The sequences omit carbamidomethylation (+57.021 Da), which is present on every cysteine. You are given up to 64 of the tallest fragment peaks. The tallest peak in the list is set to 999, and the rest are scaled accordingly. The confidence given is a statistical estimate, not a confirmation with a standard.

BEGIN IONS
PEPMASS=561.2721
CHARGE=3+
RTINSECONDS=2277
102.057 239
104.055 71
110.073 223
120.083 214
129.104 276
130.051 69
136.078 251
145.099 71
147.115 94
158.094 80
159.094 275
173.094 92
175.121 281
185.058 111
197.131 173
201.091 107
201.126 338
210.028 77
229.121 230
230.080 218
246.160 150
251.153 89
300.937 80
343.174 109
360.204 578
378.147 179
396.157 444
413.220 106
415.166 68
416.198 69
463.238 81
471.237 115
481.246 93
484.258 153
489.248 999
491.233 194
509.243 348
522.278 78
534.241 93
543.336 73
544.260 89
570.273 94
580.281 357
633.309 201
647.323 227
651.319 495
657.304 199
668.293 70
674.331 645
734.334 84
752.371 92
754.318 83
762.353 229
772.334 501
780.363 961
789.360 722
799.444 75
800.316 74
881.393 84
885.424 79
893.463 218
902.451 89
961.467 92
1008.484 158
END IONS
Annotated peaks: {"y1 +R": 175.12, "y2 +A": 246.16, "y3 +N": 360.20, "y4 +E": 489.25, "y6 +NA": 674.33, "y7 +D": 789.36, "y8 +I": 902.45, "b3 +EEH": 396.16, "b4 +I": 509.24, "b5 +A": 580.28, "b6 +A": 651.32, "b7 +E": 780.36, "b9 +ID": 1008.48, "y1-17": 158.09, "y3-17": 343.17, "y4-18": 471.24, "y6-17": 657.30, "y7-17": 772.33, "y8-17": 885.42, "b3-18": 378.15, "b4-18": 491.23, "b6-18": 633.31, "b7-18": 762.35, "a1": 102.06, "a4": 481.25, "a7": 752.37, "internal AE-28": 173.09, "internal AE": 201.09, "internal ID-28": 201.13, "internal ID": 229.12, "internal DN": 230.08, "internal HI": 251.15, "immonium H": 110.07}
Putative peptide: EEHIAAEIDNAENAR
Reliability: 99%
Chemical formula: C68H108N22O28
Mass error: +14.3 ppm
Share of listed intensity explained: 73%
Protein: ATP synthase subunit b (atpF, A0A2X0QP91)
Position in protein: 49-63
Species: Brochothrix thermosphacta
Residues whose order the peaks leave open: E1-H3, N10-A11

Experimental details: The proteins had been digested by trypsin. Spectra were acquired by HCD fragmentation; the instrument was Q Exactive HF-X.